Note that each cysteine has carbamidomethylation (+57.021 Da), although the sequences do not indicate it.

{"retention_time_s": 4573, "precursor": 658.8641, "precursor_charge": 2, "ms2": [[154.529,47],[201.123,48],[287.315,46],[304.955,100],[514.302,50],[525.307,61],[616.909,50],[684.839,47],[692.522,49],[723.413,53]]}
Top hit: TGRPLPTFTVDL
Chance of being right: 0.60
Neutral mass: 1315.714 Da
Fragment matches: b5 at 525.307; b7 at 723.413

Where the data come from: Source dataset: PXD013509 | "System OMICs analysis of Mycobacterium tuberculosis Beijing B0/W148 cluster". Organism of origin: Mycobacterium tuberculosis. Sample conditions: material: cells; medium: Middlebrook 7H9 with OADC; extract: whole-cell lysate, in-gel trypsin digest. Digestion: trypsin. Instrument for these spectra: Q Exactive.